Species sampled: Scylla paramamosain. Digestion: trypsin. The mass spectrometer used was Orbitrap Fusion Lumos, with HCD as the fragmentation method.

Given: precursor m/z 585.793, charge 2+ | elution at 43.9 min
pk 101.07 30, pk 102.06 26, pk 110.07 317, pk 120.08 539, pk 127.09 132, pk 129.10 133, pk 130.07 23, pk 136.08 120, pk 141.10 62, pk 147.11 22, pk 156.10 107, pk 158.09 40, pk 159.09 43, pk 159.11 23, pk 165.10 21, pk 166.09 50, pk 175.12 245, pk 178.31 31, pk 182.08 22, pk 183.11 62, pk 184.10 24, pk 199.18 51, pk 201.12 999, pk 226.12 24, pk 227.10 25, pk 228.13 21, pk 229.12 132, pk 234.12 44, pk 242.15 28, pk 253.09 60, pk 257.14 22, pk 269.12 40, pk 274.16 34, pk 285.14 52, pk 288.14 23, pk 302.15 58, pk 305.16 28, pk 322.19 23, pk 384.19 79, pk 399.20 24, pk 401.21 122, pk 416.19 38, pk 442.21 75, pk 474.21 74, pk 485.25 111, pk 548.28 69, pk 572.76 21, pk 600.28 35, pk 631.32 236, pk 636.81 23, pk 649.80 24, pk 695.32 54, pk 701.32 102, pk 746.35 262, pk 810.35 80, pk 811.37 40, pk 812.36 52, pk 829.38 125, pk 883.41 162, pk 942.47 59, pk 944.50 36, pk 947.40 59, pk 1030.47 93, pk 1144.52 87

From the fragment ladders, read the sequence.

Precursor: m/z 585.793; charge: 2+; neutral mass: 1169.571 Da.

y series read C-terminus first; origin at water plus a proton (19.018):
y1 175.12: +156.10 = R
y2 322.19: +147.07 = F
y3 485.25: +163.06 = Y
y4 600.28: +115.03 = D
y5 701.32: +101.04 = T
y6 829.38: +128.06 = Q
y7 942.47: +113.09 = L/I
End of the y ladder to MH+: 228.11 = a gap that could be D + L/I, or E + V, or M + P

Combined: [228.11]LQTDYFR. These steps give only the mass of each gap. Each L may be isoleucine.

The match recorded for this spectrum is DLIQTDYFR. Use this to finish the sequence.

DL weighs 228.111, for the gap of 228.11.
The whole peptide comes to 1169.572 Da, against 1169.571 measured.

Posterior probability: 99%
Annotated peaks: 101.07 = Imm-Q, 120.08 = Imm-F, 136.08 = Imm-Y, 158.09 = y1-17, 175.12 = y1, 201.12 = a2, 229.12 = b2, 242.15 = internal-IQ, 305.16 = y2-17, 322.19 = y2, 485.25 = y3, 600.28 = y4, 701.32 = y5, 811.37 = y6-18, 812.36 = y6-17, 829.38 = y6, 942.47 = y7